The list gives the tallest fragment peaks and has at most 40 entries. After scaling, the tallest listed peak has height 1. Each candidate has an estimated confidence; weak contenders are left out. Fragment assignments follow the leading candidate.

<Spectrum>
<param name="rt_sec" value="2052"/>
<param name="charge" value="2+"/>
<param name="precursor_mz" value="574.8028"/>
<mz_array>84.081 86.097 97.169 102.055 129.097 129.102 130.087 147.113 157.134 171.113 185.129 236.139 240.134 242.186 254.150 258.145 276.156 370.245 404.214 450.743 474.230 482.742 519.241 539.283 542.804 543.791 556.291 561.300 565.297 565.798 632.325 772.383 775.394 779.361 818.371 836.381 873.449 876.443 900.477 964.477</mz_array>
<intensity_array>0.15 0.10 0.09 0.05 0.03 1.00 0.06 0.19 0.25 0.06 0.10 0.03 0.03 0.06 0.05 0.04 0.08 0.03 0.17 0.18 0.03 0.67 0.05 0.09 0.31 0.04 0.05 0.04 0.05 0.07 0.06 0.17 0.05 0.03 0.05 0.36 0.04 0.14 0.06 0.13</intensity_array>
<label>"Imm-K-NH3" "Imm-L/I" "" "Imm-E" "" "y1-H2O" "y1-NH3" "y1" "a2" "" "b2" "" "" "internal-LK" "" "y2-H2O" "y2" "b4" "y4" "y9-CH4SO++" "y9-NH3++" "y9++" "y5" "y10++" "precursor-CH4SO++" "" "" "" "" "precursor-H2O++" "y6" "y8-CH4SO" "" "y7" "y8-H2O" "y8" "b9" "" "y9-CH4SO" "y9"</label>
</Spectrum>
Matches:
- ALKGM[+15.9949]IDGAEK (99%)
Modified residues: oxidation on M5; Chemical formula: C48H85N13O17S; Calculated mass: 1147.5907 Da; Share of listed intensity explained: 88%; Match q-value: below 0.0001; Stretches of unproven order: G8-A9

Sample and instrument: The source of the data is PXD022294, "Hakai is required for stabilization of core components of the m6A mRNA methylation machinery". In terms of species, the sample is from Drosophila melanogaster. The sample: strain: S2R+; material: cells; genotype: control knockdown (lacZ dsRNA). Protein cleavage by trypsin. Data were collected with HCD fragmentation on Q Exactive Plus.